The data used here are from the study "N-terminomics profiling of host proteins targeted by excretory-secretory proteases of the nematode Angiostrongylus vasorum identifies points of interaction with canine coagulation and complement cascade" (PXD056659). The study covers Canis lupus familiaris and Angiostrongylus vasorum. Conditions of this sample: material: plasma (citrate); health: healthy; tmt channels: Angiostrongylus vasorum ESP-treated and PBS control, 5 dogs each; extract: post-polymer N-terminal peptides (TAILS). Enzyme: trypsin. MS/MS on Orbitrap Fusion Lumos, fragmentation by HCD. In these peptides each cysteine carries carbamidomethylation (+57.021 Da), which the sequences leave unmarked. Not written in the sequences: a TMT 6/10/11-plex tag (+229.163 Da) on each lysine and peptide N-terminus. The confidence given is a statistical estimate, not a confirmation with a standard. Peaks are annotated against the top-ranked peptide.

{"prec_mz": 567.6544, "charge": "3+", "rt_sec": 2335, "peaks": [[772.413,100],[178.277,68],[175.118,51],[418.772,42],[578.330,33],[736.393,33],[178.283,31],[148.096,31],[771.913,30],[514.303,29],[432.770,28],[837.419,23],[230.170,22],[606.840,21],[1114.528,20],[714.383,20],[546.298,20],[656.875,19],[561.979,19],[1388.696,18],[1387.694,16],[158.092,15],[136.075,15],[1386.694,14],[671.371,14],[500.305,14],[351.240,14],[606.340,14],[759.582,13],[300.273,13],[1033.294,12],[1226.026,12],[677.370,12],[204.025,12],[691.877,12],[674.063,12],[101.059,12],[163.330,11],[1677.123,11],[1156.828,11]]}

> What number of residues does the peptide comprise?
10 residues long.

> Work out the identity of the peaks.
  175.118 y1 +R
  546.298 y5
  837.419 y7 +YQ
  1114.528 y9 +NY
  351.240 b2(2+) +KN
  432.770 b3(2+) +Y
  514.303 b4(2+) +Y
  578.330 b5(2+) +Q
  606.840 b6(2+) +G
  714.383 b8(2+) +QS
  158.092 y1-NH3
  561.979 precursor-NH3(3+)
  136.075 immonium Y
  230.170 cleaved tag

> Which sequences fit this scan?
KNYYQGQSVR, almost certain

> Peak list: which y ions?
y1, y5, y7 and y9.

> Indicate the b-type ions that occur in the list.
b2, b3, b4, b5, b6 and b8.